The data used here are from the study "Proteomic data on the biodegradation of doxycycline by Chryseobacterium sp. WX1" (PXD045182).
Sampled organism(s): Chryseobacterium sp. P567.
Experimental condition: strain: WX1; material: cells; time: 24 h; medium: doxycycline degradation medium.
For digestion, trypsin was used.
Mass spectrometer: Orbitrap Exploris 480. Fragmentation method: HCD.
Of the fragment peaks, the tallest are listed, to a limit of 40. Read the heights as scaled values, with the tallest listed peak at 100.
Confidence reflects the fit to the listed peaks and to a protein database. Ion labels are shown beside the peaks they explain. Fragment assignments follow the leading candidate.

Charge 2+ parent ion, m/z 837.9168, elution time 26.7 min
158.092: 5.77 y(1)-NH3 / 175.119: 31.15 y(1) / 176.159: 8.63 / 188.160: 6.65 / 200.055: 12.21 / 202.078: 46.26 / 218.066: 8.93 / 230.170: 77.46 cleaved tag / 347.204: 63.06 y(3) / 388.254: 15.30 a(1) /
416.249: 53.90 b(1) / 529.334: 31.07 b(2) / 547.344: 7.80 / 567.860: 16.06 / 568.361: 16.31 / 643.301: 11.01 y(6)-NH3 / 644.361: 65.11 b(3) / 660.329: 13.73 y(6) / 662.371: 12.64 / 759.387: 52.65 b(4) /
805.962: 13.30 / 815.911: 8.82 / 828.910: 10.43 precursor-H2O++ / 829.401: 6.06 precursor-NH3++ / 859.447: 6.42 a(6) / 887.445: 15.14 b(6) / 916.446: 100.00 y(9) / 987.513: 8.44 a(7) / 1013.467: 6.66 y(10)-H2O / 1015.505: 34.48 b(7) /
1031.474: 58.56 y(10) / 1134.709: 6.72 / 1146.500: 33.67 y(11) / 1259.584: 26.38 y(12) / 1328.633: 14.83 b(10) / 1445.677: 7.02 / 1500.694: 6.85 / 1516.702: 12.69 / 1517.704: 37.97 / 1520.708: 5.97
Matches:
1. [TMT6plex]-WLN[Deamidated]N[Deamidated]GAQPTDTAR	high
Molecular formula: C69[13C]4H112N19[15N]O25
Theoretical neutral mass: 1673.8212 Da
Intensity explained: 76%
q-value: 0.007
Order taken from the database: G5-A6, P8-D10, T11-A12